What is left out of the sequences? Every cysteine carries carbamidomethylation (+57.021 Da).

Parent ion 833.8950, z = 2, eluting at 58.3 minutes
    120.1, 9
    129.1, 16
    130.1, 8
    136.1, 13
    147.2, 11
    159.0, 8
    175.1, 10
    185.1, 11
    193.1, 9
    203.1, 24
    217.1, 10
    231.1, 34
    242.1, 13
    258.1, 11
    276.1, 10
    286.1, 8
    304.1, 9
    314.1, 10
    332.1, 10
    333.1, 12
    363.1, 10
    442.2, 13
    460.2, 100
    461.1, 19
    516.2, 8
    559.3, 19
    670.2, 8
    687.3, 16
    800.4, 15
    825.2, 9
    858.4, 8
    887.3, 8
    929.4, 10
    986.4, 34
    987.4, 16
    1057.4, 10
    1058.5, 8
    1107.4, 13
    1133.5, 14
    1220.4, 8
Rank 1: TETDSFGEIQVPSEK - almost certain, 99%
Mods: none; Molecular formula: C71H111N17O29; Precursor error: +1.3 ppm; Explained intensity: 75%; Backbone bonds with an ion: 13 of 14; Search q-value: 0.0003; Measured neutral mass: 1665.775 Da; Stretches of unproven order: T1-E2
Annotation:
    120.1, 9 immonium F
    129.1, 16 y1-H2O
    130.1, 8 none
    136.1, 13 none
    147.2, 11 y1
    159.0, 8 none
    175.1, 10 none
    185.1, 11 none
    193.1, 9 none
    203.1, 24 a2
    217.1, 10 none
    231.1, 34 b2
    242.1, 13 none
    258.1, 11 y2-H2O
    276.1, 10 y2
    286.1, 8 none
    304.1, 9 a3
    314.1, 10 b3-H2O
    332.1, 10 b3
    333.1, 12 none
    363.1, 10 y3
    442.2, 13 y4-H2O
    460.2, 100 y4
    461.1, 19 y4 M+1
    516.2, 8 b5-H2O
    559.3, 19 y5
    670.2, 8 y6-NH3
    687.3, 16 y6
    800.4, 15 y7
    825.2, 9 precursor-H2O²⁺
    858.4, 8 none
    887.3, 8 none
    929.4, 10 y8
    986.4, 34 y9
    987.4, 16 y9 M+1
    1057.4, 10 none
    1058.5, 8 none
    1107.4, 13 none
    1133.5, 14 y10
    1220.4, 8 y11

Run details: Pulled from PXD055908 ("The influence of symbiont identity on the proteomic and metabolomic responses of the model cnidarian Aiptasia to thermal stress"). Organism(s): Exaiptasia diaphana. Host fraction separated from symbionts by centrifugation, freeze-dried; proteins from metabolite-extraction pellet by filter-aided prep (SDC, reduction, alkylation, trypsin), C18 desalting; nanoLC C18 gradient, Orbitrap Fusion Lumos DDA top-20 HCD, ion-trap MS2. Recorded for this sample: material: host tissue fraction (symbionts removed). The protein sample was treated with trypsin for digestion. The spectra come from Orbitrap Fusion Lumos, and fragmentation was by HCD. MS2 resolution: low (0.5 m/z tolerance).